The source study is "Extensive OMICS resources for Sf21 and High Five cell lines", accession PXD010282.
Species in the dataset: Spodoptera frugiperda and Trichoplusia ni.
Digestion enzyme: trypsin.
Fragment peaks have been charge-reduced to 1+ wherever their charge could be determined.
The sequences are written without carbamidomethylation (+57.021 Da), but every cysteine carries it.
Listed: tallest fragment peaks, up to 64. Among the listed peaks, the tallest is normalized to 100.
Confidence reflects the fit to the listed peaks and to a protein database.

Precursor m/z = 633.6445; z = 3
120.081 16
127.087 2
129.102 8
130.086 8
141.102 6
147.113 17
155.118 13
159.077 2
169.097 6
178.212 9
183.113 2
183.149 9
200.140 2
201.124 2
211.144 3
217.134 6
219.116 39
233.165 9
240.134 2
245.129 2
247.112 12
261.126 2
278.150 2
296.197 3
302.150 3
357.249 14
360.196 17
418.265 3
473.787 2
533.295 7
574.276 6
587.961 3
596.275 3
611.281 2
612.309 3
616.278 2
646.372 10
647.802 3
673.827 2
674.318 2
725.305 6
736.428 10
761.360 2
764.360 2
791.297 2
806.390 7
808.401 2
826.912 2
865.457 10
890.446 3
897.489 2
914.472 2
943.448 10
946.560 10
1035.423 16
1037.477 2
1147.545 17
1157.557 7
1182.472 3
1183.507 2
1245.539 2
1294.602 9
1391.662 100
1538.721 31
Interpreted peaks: y1 at 147.113, y4 at 418.265, y5 at 533.295, y6 at 646.372, y8 at 890.446, b2 at 159.077, y1-H2O at 129.102, y1-NH3 at 130.086, y2-H2O at 200.140, y2-NH3 at 201.124, Imm-F at 120.081
Peptide: SASPCVLFFDELDSIAK
Certainty: probable
Modifications: only the fixed ones; Molecular formula: C85H131N19O28S; Precursor error: -0.8 ppm; Explained intensity: 15%; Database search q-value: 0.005
Looks chimeric with: M[Oxidation]VLFPFGFHCTGMPIK (3+), giving b2 at 247.112, y3 at 357.249, b3 at 360.196, y7 at 806.390, y8 at 943.448, y10 at 1147.545, y11 at 1294.602, y12 at 1391.662, y13 at 1538.721